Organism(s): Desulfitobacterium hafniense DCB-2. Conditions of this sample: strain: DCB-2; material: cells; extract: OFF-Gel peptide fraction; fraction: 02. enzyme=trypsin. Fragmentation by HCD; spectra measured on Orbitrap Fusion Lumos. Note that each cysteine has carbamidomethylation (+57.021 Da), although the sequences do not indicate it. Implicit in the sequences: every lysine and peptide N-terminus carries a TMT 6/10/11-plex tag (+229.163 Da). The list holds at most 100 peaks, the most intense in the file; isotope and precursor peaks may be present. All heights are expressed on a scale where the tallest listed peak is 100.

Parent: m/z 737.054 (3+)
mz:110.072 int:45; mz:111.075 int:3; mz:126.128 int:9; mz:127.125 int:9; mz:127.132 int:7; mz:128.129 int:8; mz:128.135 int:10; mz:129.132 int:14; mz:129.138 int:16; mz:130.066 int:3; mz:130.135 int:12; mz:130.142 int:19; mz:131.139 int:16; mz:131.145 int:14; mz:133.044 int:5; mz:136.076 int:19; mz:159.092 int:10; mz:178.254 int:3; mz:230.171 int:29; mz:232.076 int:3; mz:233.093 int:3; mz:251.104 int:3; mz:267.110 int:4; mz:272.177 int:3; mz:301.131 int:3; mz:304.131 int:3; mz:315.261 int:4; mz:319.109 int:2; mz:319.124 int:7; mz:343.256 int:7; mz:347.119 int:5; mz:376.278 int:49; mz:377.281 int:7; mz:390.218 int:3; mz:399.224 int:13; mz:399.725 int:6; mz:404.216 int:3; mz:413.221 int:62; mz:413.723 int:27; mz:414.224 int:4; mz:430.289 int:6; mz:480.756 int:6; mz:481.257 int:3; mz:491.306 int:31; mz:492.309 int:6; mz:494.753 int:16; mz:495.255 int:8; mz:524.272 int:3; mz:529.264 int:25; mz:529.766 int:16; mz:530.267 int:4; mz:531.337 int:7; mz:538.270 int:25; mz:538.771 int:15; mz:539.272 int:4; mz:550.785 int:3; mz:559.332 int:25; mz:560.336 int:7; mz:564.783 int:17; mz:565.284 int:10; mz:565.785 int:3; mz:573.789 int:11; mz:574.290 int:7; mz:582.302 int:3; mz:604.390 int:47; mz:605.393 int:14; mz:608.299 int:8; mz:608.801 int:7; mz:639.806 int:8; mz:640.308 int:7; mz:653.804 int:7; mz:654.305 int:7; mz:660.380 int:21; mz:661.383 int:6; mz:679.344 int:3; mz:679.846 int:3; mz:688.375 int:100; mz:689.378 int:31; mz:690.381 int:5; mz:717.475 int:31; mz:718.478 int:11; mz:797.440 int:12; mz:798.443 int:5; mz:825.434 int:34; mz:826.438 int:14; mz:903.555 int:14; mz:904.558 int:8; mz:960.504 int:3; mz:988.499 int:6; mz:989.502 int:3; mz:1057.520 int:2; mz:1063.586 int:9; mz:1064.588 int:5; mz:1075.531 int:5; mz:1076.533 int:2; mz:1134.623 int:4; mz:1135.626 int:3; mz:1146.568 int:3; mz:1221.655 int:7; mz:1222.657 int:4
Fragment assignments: {"110.072": "H immonium", "111.075": "H immonium M+1", "126.128": "tag reporter", "127.125": "tag reporter", "127.132": "tag reporter", "128.129": "tag reporter", "128.135": "tag reporter", "129.132": "tag reporter", "129.138": "tag reporter", "130.135": "tag reporter", "130.142": "tag reporter", "131.139": "tag reporter", "131.145": "tag reporter", "133.044": "C(cam) immonium", "136.076": "Y immonium", "159.092": "W immonium", "230.171": "whole tag", "232.076": "int AC", "233.093": "int YS-H2O", "251.104": "int YS", "267.110": "int EH", "301.131": "int HY", "315.261": "a1", "319.109": "int SAC", "319.124": "int CW-CO", "343.256": "b1", "347.119": "int CW", "376.278": "y1", "377.281": "y1 M+1", "404.216": "b5-H2O++", "413.221": "b5++", "413.723": "b5++ M+1", "414.224": "b5++ M+2", "430.289": "b2", "491.306": "y2", "492.309": "y2 M+1", "494.753": "b6++", "495.255": "b6++ M+1", "529.264": "b7-H2O++", "529.766": "b7-H2O++ M+1", "530.267": "b7-H2O++ M+2", "531.337": "a3", "538.270": "b7++", "538.771": "b7++ M+1", "539.272": "b7++ M+2", "559.332": "b3", "560.336": "b3 M+1", "564.783": "b8-H2O++", "565.284": "b8-H2O++ M+1", "565.785": "b8-H2O++ M+2", "573.789": "b8++", "574.290": "b8++ M+1", "604.390": "y3", "605.393": "y3 M+1", "653.804": "b9++", "654.305": "b9++ M+1", "660.380": "a4", "661.383": "a4 M+1", "688.375": "b4", "689.378": "b4 M+1", "690.381": "b4 M+2", "717.475": "y4", "718.478": "y4 M+1", "797.440": "a5", "798.443": "a5 M+1", "825.434": "b5", "826.438": "b5 M+1", "903.555": "y5", "904.558": "y5 M+1", "960.504": "a6", "988.499": "b6", "989.502": "b6 M+1", "1057.520": "b7-H2O", "1063.586": "y6", "1064.588": "y6 M+1", "1075.531": "b7", "1076.533": "b7 M+1", "1134.623": "y7", "1135.626": "y7 M+1", "1146.568": "b8", "1221.655": "y8", "1222.657": "y8 M+1"}
Top hit: LSEEHYSACWLLDK
Confidence: almost certain, 99%
Theoretical neutral mass: 2208.1291 Da | Explained intensity: 93% | Bond coverage: 13 of 13 | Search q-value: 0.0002 | Protein's organism: Desulfitobacterium hafniense | Neutral mass: 2208.140 Da